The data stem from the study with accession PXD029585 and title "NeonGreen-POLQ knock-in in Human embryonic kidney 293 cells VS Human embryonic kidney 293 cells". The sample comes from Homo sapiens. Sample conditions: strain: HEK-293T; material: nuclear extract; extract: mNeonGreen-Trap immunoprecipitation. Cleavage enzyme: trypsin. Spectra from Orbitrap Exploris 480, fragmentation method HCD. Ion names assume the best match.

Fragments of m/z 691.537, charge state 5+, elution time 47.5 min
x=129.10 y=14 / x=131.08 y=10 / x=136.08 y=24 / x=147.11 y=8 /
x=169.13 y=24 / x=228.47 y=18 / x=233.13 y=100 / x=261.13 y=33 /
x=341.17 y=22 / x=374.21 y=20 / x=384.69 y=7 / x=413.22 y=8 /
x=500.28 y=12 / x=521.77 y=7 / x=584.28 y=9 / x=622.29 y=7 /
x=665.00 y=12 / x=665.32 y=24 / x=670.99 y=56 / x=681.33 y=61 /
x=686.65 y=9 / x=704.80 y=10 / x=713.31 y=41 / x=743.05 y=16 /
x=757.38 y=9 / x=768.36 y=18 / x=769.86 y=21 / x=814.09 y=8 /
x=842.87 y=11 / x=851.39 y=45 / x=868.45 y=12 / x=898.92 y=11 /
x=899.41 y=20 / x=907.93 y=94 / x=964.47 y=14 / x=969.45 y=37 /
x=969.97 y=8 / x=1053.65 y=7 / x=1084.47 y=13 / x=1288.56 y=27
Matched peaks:
129.10: y1-H2O
131.08: y2++
147.11: y1
413.22: b11+++
500.28: y5
757.38: y7
Sequences that fit:
1. ITHKGEIEIESDAPMKEQEAAM(ox)EIQEPAANK, about even
2. ITHKGEIEIESDAPM(ox)KEQEAAMEIQEPAANK, less likely
Too few site-determining ions to place the modification firmly.